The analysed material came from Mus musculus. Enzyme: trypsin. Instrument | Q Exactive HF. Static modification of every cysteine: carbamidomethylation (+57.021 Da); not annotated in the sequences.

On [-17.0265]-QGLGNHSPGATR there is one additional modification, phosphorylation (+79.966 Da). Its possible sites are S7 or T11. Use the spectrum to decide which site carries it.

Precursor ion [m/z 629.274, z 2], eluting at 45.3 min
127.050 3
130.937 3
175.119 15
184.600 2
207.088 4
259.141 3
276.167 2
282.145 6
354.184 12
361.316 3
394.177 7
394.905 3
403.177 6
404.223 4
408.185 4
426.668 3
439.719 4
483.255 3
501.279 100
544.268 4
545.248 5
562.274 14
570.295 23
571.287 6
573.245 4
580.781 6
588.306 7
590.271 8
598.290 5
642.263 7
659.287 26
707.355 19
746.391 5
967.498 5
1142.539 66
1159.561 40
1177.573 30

Fits S7, not T11: y(2) at 276.167, y(4) at 404.223 and y(5) at 501.279. The site of modification is S7; the peptide is [-17.0265]-QGLGNHS[+79.9663]PGATR.

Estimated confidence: very strong, 99%
Annotated peaks: y(5) = 501.279, b(7)-H3PO4 = 659.287, y(6)-H3PO4 = 570.295, y(7)-H3PO4 = 707.355, y(1) = 175.119, a(6) = 562.274, y(7)-H3PO4^2 = 354.184, b(6) = 590.271, y(7)^2 = 403.177, b(3) = 282.145, y(10)^2 = 545.248, y(9)-H3PO4^2 = 439.719, y(4) = 404.223, b(6)-NH3 = 573.245, y(2)-NH3 = 259.141, y(2) = 276.167